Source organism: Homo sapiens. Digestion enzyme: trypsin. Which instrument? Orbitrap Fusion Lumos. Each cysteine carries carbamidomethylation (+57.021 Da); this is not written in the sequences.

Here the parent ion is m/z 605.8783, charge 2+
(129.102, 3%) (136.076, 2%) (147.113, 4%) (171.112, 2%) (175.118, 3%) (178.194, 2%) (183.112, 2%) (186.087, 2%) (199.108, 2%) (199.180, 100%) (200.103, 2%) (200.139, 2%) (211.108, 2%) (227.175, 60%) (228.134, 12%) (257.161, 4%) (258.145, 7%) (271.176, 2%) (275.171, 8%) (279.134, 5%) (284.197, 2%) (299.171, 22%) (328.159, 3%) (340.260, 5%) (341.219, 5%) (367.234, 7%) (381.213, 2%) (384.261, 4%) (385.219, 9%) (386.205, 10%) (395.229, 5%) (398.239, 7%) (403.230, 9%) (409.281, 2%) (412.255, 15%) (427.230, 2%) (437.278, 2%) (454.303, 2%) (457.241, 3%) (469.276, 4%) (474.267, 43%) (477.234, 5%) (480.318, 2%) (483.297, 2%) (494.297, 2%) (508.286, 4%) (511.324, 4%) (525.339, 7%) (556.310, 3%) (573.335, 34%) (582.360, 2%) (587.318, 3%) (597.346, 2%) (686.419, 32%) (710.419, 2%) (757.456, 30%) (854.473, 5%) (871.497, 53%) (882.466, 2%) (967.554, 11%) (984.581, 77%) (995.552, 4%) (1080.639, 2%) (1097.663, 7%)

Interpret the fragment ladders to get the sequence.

Precursor m/z = 605.8783, charge = 2+, neutral mass = 1209.742 Da.

y series, C-terminal residue first, counted from water plus a proton (19.018):
y1 147.113: +128.095 = K
y2 275.171: +128.058 = Q
y3 403.230: +128.059 = Q
y4 474.267: +71.037 = A
y5 573.335: +99.068 = V
y6 686.419: +113.084 = L/I
y7 757.456: +71.037 = A
y8 871.497: +114.041 = N
y9 984.581: +113.084 = L/I
y10 1097.663: +113.082 = L/I
Delta (MH+ - last y): 113.09 = L/I

In the b series, reading runs from the N-terminus and begins at a proton (1.007):
b2 227.175: +226.168 = maybe L/I + L/I
b3 340.260: +113.085 = L/I
b4 454.303: +114.043 = N
b5 525.339: +71.036 = A

The match is the peptide IILNALVAQQK. Its calculated mass is 1209.745 Da. Telling L from I takes more than these masses.

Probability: 0.99
Fragment ions:
129.102: y1-H2O
147.113: y1
171.112: internal VA
186.087: internal NA
199.180: a2
200.103: internal AQ
200.139: internal LN-CO
227.175: b2
228.134: internal LN
257.161: y2-H2O
258.145: y2-NH3
275.171: y2
284.197: internal ALV
299.171: internal LNA
328.159: internal AQQ
340.260: b3
341.219: internal ILN
385.219: y3-H2O
386.205: y3-NH3
398.239: internal NALV
403.230: y3
412.255: internal ILNA
427.230: internal VAQQ
437.278: b4-NH3
454.303: b4
457.241: y4-NH3
474.267: y4
525.339: b5
556.310: y5-NH3
573.335: y5
686.419: y6
757.456: y7
854.473: y8-NH3
871.497: y8
967.554: y9-NH3
984.581: y9
1080.639: y10-NH3
1097.663: y10